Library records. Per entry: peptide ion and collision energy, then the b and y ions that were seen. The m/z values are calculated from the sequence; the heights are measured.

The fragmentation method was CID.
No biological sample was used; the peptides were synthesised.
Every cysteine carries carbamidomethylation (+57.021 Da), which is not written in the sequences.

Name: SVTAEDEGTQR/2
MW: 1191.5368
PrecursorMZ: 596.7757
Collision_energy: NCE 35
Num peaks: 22
175.119 10 y1
187.108 40 b2
288.155 70 b3
303.178 50 y2
359.193 30 b4
404.225 70 y3
417.683 50 y7^2+
453.202 30 y8^2+
461.247 210 y4
488.235 60 b5
503.725 999 y9^2+
553.260 10 y10^2+
590.289 70 y5
603.262 20 b6
705.316 320 y6
732.305 50 b7
789.326 30 b8
834.359 340 y7
890.374 30 b9
905.396 220 y8
1006.444 360 y9
1018.432 30 b10

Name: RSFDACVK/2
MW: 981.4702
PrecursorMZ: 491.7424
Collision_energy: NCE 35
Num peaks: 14
147.113 60 y1
246.181 100 y2
289.140 60 b5^2+
369.155 20 b6^2+
391.209 20 b3
406.212 40 y3
477.249 919 y4
506.236 999 b4
577.273 140 b5
592.276 10 y5
737.304 420 b6
739.344 30 y6
826.376 70 y7
836.372 460 b7

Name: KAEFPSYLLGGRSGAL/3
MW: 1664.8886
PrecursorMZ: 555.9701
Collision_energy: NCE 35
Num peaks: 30
203.139 20 y2
309.172 50 y7^2+
329.182 10 b3
330.671 10 b6^2+
347.193 30 y4
365.714 150 y8^2+
412.203 40 b7^2+
422.256 40 y9^2+
468.745 200 b8^2+
476.250 260 b4
503.294 60 y5
525.287 819 b9^2+
547.304 180 y11^2+
560.315 160 y6
573.303 10 b5
582.308 40 b11^2+
595.830 20 y12^2+
617.337 999 y7
660.335 210 b6
669.364 20 y13^2+
703.875 60 b13^2+
730.421 150 y8
732.386 190 b14^2+
733.886 40 y14^2+
767.904 999 b15^2+
769.404 519 y15^2+
823.398 110 b7
843.505 10 y9
936.483 160 b8
1049.567 20 b9